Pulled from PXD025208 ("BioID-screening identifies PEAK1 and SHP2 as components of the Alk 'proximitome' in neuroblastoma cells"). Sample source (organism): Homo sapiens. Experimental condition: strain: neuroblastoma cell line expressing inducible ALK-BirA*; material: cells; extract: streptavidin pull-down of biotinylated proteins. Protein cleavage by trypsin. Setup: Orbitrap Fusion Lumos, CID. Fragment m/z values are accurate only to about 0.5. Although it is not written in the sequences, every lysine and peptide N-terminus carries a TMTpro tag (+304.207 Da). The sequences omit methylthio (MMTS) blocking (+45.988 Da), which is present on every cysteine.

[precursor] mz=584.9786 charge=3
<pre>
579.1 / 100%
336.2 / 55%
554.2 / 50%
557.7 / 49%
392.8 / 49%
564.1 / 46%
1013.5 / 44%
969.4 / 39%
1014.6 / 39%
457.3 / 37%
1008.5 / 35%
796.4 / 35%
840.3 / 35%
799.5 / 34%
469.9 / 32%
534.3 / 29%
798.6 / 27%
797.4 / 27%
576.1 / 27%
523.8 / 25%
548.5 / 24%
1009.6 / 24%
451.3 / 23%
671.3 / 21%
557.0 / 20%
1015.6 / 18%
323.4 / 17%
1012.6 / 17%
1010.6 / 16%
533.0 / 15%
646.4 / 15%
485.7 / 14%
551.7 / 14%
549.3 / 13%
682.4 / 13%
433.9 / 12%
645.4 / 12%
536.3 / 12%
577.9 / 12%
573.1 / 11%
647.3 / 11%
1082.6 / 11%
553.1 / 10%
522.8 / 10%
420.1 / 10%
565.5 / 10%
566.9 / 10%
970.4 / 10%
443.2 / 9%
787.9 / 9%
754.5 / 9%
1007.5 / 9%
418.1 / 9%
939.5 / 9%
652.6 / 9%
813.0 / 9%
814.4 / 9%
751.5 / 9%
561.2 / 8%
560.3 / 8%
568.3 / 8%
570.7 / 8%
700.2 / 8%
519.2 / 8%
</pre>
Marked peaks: y6+ = 682.4, y8+ +GT = 840.3, y9+ +E = 969.4, y10+ +L = 1082.6, b2+ +TQ = 534.3, b3+ +H = 671.3, b3++ = 336.2, b5++ +LE = 457.3, b7++ +GT = 536.3, b6++ or y9++ = 485.7, prec-H2O+++ = 579.1
Sequence: TQHLEGTGTFTTR
Certainty: 99%
Lower-ranked matches: none found
Molecular formula: C69[13C]7H122N20[15N]2O25
Monoisotopic mass: 1751.9127 Da
Error: +0.7 ppm
Matched intensity: 27%
Cleavages seen: 5 of 12
From protein: Protein TANC1 (TANC1, Q9C0D5)
Residues: 1579-1591
Protein's organism: Homo sapiens
Residues whose order the peaks leave open: T1-Q2, G6-T7, G8-R13